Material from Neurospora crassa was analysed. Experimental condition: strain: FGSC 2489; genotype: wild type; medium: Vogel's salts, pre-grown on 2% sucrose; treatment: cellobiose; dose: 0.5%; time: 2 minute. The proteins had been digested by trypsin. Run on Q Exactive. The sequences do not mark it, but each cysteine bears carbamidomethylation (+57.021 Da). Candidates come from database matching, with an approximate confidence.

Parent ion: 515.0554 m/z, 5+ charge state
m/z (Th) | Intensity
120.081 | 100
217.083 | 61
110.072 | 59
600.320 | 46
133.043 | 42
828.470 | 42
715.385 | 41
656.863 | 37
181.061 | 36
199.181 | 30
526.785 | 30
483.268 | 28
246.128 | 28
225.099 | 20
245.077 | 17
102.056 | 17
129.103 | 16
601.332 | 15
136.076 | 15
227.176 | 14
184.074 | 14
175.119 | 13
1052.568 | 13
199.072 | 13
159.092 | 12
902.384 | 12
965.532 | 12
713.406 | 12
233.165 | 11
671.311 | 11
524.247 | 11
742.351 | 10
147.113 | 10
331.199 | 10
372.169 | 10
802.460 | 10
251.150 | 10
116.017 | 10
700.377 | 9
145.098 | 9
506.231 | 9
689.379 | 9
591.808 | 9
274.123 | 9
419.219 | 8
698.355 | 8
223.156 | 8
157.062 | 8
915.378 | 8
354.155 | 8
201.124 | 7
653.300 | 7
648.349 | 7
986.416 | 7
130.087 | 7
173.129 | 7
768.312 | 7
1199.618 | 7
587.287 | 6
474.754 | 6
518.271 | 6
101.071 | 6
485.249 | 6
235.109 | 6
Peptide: DEGLHTDFACLLFSHLNNRPSK (prob. 99%)
Formula: C112H171N33O35S
Monoisotopic mass: 2570.2336 Da
Mass error: +2.7 ppm
Bond coverage: 15 of 21
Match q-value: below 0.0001
Stretches of unproven order: D1-E2, G3-T6, N18-R19, P20-S21
Peak assignments: {"147.113": "y1", "331.199": "y3", "601.332": "y5", "715.385": "y6", "828.470": "y7", "965.532": "y8", "483.268": "y8^2+", "1052.568": "y9", "526.785": "y9^2+", "1199.618": "y10", "600.320": "y10^2+", "656.863": "y11^2+", "713.406": "y12^2+", "245.077": "b2", "653.300": "b6", "768.312": "b7", "915.378": "b8", "986.416": "b9", "129.103": "y1-H2O", "130.087": "y1-NH3", "698.355": "y6-NH3", "474.754": "y8-NH3^2+", "518.271": "y9-NH3^2+", "591.808": "y10-NH3^2+", "648.349": "y11-NH3^2+", "217.083": "a2", "199.181": "int. LL-CO", "223.156": "int. LH-CO", "225.099": "int. SH", "227.176": "int. LL", "235.109": "int. FS", "246.128": "int. CL-CO", "251.150": "int. LH", "274.123": "int. CL", "354.155": "int. FSH-H2O", "372.169": "int. FSH", "485.249": "int. LFSH", "102.056": "immonium E", "110.072": "immonium H", "120.081": "immonium F", "133.043": "immonium C(cam)"}